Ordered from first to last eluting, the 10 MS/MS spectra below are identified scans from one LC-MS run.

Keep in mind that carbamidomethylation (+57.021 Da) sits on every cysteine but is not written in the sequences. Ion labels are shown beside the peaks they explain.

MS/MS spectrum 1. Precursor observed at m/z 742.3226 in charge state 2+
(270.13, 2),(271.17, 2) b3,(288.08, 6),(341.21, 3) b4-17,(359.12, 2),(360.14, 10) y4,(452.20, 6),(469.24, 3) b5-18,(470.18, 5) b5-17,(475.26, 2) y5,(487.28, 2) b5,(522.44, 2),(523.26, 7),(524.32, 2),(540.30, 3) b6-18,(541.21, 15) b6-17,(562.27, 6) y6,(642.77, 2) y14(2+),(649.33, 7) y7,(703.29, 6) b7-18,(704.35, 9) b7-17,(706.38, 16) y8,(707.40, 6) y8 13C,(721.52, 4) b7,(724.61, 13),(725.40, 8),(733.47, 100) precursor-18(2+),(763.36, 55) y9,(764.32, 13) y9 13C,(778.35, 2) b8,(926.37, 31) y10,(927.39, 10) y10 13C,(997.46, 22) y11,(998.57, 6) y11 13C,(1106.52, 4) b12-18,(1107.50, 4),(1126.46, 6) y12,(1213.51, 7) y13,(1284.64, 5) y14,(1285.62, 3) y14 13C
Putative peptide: QAASEAYGGSSDGGAR (confident)
Calculated mass: 1482.6335 Da; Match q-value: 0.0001; Source protein: Uncharacterized protein (Tb09.160.2250, Q38FG8); Order not shown by the fragments: Q1-A2, G13-R16

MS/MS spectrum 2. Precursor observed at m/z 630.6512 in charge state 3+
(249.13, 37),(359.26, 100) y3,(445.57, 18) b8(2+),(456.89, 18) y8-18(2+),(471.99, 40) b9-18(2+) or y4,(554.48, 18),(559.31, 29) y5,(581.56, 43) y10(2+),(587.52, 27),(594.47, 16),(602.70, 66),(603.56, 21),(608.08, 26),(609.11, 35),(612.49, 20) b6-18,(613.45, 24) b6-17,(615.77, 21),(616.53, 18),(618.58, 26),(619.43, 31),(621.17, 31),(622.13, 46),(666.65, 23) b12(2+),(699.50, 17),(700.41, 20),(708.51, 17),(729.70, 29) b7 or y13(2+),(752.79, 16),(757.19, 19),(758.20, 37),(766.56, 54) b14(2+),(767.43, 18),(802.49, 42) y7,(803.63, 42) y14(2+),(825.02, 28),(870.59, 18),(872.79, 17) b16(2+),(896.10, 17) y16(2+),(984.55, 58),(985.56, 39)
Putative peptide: VGKFPTVCAQNESLPDK (confident)
Calculated mass: 1888.9353 Da; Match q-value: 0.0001; Source protein: Ribosomal protein (Tb10.05.0220, Q383V8); Order not shown by the fragments: G2-K3, F4-V7, A9-Q10, N11-E12, S13-L14, P15-D16

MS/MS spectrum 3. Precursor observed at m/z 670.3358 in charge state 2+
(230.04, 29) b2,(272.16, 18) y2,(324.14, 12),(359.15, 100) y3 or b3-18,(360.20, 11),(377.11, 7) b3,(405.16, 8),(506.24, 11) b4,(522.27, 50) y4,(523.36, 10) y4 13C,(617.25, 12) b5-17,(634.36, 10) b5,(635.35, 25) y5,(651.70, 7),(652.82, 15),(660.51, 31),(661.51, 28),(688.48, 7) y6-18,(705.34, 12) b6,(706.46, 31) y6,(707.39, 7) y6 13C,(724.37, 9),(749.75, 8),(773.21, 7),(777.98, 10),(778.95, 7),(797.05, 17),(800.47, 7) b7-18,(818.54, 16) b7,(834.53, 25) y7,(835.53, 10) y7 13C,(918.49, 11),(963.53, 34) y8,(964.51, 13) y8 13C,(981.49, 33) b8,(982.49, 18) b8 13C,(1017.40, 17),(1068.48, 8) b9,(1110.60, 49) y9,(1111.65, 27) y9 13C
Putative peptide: TQFEQALYSPR (confident)
Calculated mass: 1338.6568 Da; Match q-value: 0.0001; Source protein: RNA editing associated helicase 2 (REH2, Q581T1); Order not shown by the fragments: T1-Q2, P10-R11

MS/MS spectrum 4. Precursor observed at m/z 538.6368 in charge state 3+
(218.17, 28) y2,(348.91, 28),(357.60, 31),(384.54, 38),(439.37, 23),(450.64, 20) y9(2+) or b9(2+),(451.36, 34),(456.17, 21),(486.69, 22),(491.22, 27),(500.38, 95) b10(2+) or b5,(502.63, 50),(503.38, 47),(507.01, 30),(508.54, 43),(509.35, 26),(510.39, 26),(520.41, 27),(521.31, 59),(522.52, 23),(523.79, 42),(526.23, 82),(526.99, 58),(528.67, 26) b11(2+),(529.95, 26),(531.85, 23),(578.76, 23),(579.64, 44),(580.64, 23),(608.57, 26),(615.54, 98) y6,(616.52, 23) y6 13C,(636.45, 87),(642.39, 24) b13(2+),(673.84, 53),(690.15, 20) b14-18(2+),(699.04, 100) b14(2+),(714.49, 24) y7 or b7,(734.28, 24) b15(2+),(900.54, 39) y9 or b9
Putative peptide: RGATNTLADVGNLLAK (confident)
Calculated mass: 1612.8897 Da; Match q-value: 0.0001; Source protein: SAM-dependent MTase RsmB/NOP-type domain-containing protein (Tb11.01.8230, Q381D3); Order not shown by the fragments: R1-V10, N12-L13

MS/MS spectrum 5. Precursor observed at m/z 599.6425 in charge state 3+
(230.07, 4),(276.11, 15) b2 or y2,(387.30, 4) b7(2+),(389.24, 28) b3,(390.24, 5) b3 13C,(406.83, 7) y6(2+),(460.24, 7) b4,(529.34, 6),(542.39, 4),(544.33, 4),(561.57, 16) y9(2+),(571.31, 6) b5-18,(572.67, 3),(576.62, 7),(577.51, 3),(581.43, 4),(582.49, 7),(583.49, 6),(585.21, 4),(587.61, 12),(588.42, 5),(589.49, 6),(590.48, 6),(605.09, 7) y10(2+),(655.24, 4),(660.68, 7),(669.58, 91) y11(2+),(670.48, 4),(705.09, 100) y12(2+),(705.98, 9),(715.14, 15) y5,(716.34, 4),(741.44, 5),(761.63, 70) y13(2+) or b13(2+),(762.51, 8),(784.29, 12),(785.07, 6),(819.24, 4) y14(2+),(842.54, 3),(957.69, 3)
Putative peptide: CDLAESPLVPRPWTR (confident)
Calculated mass: 1795.9039 Da; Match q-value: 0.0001; Source protein: Trans-sialidase (Tb09.211.4510, Q38D60); Order not shown by the fragments: D2-L3, L8-V9, R11-R15

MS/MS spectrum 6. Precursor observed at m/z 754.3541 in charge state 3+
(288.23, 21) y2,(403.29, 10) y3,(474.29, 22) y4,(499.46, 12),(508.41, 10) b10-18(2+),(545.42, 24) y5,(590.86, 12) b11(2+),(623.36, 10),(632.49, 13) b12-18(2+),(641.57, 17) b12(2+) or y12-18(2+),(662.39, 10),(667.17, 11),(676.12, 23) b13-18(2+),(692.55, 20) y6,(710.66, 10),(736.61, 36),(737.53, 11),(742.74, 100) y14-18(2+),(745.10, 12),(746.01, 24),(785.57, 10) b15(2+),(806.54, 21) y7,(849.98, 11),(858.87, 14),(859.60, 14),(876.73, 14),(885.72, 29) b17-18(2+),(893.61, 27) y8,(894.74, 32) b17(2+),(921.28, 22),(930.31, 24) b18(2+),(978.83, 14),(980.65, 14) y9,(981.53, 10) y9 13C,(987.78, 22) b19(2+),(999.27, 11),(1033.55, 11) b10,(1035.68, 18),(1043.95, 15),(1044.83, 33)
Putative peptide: GTTHFSETTAFTSSNFAADLR (confident)
Calculated mass: 2260.0396 Da; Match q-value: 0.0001; Source protein: RNA editing complex protein (Tb10.70.2100, Q38B91); Order not shown by the fragments: G1-A10, L20-R21

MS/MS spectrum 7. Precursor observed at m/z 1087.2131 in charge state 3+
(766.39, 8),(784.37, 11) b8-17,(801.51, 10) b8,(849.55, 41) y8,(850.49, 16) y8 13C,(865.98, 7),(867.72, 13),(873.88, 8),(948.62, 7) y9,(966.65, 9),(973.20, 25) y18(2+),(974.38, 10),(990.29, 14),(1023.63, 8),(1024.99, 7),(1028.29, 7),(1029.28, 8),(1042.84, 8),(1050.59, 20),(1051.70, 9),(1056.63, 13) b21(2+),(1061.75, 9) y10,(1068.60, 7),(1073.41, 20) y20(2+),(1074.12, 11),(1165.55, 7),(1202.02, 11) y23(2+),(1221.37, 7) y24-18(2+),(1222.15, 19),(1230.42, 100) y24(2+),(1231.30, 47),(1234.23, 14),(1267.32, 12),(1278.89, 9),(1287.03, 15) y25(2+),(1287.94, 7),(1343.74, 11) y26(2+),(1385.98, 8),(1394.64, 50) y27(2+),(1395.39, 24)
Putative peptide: MGANVTNIGGTVSLSQCGNHISIVPPNLHGSK (fairly confident)
Calculated mass: 3258.6238 Da; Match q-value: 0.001; Source protein: Uncharacterized protein (Tb04.3I12.420, Q583E6); Order not shown by the fragments: M1-V5, G10-V12, S13-L14, S15-I21, P25-K32

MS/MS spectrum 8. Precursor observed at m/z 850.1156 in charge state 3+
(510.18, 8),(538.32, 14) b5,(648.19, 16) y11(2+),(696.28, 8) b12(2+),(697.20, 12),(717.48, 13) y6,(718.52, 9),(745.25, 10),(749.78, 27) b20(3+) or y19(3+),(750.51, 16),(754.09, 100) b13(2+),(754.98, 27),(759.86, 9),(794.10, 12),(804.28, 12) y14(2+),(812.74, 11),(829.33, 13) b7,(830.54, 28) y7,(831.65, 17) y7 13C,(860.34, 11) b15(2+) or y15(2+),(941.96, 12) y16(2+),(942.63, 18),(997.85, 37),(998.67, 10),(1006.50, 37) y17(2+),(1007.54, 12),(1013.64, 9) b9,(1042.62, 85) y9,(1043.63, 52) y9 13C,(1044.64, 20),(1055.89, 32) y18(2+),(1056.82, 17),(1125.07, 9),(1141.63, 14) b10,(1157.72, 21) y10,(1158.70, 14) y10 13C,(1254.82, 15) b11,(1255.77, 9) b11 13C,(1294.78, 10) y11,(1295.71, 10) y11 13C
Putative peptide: LGMHVQYLAQLHDPDISLTIQR (confident)
Calculated mass: 2547.3268 Da; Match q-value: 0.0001; Source protein: Uncharacterized protein (Tb08.28L1.320, Q57YY3); Order not shown by the fragments: L1-H4, P14-D15, S17-R22

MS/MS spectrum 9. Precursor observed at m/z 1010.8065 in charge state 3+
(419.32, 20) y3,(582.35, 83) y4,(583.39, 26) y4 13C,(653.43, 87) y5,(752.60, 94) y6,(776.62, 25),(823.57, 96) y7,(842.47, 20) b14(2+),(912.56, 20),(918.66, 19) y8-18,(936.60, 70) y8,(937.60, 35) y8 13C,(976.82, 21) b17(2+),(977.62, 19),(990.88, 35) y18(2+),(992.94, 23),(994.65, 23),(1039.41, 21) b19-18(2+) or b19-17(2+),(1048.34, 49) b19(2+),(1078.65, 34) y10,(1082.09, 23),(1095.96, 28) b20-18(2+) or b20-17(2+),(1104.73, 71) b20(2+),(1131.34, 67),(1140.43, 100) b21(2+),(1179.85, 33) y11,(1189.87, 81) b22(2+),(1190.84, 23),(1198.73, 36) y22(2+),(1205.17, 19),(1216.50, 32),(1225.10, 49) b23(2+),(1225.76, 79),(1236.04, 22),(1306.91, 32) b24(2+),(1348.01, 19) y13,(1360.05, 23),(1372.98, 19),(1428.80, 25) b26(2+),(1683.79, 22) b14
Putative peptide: TCEMIIESSCKNDDPATAALAVAYMLR (fairly confident)
Calculated mass: 3029.3967 Da; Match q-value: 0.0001; Source protein: Uncharacterized protein (Tb07.8P12.850, Q57TZ8); Order not shown by the fragments: T1-I5, I6-S9, C10-D14, P15-A16, M25-L26

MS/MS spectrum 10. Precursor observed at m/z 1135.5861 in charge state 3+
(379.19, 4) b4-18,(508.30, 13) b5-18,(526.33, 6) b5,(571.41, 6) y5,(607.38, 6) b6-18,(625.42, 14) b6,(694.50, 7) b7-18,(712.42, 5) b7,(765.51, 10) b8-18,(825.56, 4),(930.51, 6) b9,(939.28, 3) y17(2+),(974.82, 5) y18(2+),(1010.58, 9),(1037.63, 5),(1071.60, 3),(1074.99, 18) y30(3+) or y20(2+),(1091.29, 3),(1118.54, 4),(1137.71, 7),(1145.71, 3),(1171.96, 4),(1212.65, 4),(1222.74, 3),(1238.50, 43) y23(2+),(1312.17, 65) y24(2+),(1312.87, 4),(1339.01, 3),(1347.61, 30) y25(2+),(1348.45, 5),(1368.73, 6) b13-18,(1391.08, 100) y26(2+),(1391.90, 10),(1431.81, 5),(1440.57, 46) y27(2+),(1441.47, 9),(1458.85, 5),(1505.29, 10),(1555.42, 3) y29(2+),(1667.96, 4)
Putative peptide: (pyro)-QALTEVSAFDVLEAADLFAQAFSNALKPAVER (fairly confident)
Calculated mass: 3403.7300 Da; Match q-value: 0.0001; Order not shown by the fragments: Q1-L3, T4-E5, D10-A14, D16-K27, P28-R32

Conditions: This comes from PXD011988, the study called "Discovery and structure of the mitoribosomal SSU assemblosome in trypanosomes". organism=Trypanosoma brucei brucei TREU927. Affinity-purified small subunit assembly intermediate of the Trypanosoma brucei mitochondrial ribosome was analysed by LC-MS/MS to inventory mitoribosomal proteins and maturation factors. The inventory supported a cryo-EM structure. No comparison groups are designed. Sample details: strain: TREU927; material: affinity-purified mitoribosomal small subunit assembly intermediate. For digestion, trypsin was used. For these measurements the instrument was LTQ Orbitrap Elite. Fragments were measured at unit resolution, so match them within 0.5 m/z.